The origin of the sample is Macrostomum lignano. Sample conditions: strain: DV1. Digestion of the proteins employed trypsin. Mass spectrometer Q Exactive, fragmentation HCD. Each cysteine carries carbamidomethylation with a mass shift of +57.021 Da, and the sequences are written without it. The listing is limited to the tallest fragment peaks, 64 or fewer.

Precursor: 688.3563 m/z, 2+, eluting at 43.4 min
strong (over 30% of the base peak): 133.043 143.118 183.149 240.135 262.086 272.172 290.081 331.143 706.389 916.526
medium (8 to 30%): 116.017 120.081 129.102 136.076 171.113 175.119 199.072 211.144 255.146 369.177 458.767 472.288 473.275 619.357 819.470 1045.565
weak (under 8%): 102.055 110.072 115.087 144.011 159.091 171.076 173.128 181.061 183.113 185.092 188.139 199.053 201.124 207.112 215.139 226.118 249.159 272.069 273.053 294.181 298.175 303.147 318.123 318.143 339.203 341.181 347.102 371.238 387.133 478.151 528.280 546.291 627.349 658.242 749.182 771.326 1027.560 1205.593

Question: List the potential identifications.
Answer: GLCEPISFTVPR (prob. 99%)

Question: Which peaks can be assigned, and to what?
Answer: 102.055 = Imm-E, 120.081 = Imm-F, 133.043 = Imm-C(cam), 143.118 = a2, 171.113 = b2, 173.128 = int(IS-CO), 175.119 = y1, 183.113 = int(IS-H2O), 183.149 = int(PI-CO), 201.124 = int(IS), 211.144 = int(PI), 255.146 = y2-NH3, 262.086 = int(CE-CO), 272.069 = int(CE-H2O), 272.172 = y2, 290.081 = int(CE), 298.175 = int(PIS), 303.147 = a3, 331.143 = b3, 371.238 = y3, 387.133 = int(CEP), 458.767 = y8++, 472.288 = y4, 546.291 = int(PISFT), 619.357 = y5, 706.389 = y6, 819.470 = y7, 916.526 = y8, 1027.560 = y9-H2O, 1045.565 = y9, 1205.593 = y10

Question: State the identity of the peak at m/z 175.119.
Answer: The signal at m/z 175.119 corresponds to y1, namely the last residue (R), charge 1+.

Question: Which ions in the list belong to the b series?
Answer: b2 and b3.